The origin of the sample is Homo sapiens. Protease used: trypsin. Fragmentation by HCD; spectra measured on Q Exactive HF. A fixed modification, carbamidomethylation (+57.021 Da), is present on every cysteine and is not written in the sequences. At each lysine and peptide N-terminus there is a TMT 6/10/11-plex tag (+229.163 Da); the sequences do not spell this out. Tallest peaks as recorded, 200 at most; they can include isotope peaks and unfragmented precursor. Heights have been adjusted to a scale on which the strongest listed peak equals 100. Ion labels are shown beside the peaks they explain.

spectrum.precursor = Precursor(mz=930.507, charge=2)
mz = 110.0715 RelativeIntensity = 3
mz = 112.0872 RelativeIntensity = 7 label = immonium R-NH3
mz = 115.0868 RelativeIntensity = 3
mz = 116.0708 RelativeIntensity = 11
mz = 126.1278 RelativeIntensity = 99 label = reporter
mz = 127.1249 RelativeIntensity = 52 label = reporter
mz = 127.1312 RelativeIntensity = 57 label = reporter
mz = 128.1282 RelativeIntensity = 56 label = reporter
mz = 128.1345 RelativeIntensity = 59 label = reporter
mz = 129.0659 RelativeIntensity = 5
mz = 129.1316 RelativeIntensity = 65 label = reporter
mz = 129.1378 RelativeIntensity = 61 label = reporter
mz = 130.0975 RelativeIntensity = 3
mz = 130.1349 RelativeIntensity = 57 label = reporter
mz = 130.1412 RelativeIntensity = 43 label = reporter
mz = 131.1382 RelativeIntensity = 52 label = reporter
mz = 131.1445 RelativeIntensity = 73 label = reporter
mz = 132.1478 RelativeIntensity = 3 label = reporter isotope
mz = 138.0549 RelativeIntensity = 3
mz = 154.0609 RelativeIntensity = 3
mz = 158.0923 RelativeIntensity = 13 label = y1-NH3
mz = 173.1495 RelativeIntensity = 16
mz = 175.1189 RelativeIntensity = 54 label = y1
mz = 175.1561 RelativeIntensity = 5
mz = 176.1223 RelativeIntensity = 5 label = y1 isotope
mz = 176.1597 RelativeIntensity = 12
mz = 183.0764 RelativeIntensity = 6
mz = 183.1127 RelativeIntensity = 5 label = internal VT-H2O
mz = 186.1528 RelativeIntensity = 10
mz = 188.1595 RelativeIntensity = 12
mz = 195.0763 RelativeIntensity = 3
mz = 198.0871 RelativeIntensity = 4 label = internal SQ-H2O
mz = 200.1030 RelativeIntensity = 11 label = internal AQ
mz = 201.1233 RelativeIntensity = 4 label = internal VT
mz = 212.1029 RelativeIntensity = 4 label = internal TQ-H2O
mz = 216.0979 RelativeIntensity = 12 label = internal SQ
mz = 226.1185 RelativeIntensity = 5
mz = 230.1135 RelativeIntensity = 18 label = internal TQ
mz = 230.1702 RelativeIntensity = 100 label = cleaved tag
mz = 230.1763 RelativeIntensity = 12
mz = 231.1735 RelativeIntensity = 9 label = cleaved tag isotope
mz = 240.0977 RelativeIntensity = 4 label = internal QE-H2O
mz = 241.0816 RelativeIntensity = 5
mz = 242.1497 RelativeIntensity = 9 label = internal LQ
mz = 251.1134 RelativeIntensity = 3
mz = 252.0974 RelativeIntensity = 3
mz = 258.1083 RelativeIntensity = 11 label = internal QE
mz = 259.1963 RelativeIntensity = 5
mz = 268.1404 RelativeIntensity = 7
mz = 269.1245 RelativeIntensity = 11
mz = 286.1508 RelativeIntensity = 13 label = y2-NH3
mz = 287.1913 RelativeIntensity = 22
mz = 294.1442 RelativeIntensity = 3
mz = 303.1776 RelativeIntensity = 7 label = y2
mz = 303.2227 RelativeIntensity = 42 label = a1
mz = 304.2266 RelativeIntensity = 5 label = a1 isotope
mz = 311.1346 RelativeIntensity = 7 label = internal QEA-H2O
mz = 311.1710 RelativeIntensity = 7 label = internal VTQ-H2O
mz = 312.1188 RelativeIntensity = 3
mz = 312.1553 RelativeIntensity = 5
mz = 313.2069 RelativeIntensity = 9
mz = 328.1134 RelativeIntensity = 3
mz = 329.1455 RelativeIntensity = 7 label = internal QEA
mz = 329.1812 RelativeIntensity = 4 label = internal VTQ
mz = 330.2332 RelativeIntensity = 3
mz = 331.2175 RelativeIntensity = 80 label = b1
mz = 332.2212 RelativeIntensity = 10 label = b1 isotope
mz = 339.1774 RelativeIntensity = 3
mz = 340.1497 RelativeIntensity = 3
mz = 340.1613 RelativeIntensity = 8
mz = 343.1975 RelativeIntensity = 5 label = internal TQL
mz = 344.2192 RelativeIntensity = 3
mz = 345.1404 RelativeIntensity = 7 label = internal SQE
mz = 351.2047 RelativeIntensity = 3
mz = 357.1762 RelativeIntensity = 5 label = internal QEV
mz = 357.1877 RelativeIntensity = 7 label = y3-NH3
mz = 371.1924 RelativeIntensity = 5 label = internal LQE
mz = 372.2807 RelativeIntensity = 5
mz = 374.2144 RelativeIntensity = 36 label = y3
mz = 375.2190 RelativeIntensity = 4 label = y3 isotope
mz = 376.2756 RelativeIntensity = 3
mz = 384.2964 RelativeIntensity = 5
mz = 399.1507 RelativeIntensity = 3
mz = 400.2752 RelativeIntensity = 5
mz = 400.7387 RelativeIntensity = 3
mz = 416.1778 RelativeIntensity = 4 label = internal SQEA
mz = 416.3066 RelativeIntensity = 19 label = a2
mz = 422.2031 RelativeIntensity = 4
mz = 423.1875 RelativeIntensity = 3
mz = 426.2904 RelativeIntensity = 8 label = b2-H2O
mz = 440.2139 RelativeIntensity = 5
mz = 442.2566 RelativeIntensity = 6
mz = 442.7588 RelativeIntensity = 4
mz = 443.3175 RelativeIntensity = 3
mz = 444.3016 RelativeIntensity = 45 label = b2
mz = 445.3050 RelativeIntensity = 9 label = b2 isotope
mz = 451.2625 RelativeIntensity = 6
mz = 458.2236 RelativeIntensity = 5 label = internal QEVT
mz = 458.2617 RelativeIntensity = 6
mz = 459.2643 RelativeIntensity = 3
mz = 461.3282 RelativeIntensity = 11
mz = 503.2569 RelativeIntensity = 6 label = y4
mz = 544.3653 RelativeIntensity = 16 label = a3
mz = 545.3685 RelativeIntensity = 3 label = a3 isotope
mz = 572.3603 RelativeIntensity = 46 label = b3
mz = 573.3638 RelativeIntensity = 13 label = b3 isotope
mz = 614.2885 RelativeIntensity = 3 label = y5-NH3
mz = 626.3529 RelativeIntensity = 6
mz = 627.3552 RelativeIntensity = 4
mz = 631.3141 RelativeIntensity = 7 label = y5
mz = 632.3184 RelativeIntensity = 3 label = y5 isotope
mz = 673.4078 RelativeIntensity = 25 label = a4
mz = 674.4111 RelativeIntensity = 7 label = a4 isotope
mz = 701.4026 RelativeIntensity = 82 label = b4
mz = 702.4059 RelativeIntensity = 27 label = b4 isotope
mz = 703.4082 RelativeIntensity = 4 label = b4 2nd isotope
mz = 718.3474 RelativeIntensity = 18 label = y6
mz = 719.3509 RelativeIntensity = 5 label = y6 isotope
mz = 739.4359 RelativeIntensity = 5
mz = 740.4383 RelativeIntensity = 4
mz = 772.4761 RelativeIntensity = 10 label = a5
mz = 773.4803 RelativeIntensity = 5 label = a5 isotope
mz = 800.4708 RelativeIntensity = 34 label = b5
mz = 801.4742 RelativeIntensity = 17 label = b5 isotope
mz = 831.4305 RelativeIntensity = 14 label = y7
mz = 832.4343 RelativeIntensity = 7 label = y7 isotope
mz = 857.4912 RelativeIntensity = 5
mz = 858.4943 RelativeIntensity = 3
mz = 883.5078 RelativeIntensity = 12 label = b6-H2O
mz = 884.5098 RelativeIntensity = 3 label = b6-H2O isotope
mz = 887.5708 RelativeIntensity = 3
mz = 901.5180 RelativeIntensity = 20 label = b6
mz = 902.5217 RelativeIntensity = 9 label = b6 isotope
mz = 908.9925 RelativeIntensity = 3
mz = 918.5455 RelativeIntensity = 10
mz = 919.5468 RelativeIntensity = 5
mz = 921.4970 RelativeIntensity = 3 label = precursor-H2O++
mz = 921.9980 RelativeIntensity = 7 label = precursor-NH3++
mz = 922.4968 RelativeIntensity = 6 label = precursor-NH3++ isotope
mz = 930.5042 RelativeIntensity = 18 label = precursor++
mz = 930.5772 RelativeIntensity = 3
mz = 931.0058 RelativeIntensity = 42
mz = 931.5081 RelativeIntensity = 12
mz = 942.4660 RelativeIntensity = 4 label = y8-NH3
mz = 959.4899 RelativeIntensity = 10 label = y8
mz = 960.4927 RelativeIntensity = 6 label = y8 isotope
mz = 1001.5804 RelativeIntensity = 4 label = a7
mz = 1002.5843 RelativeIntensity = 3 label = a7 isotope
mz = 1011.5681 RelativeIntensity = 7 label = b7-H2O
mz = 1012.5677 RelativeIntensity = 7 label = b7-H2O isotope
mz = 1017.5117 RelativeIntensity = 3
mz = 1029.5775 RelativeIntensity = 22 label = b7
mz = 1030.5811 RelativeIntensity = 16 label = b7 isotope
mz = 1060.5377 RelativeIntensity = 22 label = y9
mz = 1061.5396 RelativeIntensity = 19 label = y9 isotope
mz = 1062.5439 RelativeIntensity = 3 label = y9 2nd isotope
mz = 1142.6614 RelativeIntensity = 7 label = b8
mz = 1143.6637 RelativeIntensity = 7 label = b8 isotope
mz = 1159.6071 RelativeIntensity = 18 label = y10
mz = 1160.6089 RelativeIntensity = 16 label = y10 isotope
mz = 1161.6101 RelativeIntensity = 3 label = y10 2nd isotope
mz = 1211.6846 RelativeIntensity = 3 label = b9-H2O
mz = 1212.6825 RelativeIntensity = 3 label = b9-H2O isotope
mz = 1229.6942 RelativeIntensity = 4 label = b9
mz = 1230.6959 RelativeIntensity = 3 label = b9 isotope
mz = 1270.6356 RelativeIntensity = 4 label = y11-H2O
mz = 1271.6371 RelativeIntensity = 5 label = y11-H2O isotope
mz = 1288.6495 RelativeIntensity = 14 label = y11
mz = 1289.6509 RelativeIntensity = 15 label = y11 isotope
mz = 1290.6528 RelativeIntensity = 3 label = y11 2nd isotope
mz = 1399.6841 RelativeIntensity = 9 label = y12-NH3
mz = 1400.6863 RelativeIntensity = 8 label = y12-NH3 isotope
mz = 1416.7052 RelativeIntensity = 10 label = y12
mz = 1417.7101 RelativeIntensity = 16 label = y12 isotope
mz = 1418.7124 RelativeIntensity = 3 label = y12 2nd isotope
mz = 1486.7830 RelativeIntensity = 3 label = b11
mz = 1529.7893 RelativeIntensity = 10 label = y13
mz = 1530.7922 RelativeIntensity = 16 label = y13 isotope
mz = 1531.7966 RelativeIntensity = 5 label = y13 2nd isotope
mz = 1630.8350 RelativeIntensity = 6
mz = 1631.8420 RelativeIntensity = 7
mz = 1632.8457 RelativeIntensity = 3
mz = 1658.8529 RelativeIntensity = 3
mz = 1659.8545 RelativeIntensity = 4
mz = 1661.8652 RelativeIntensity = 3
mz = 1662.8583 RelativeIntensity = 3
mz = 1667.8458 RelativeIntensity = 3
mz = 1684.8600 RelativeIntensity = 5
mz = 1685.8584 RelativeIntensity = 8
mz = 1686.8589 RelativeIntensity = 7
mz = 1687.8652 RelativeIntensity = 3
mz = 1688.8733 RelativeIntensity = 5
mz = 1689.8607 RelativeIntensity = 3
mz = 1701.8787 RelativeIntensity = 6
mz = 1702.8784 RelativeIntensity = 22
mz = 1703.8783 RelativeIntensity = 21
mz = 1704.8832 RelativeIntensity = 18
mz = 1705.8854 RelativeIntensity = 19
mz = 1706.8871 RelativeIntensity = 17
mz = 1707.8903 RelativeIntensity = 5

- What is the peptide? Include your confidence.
  TLQEVTQLSQEAQR, 0.99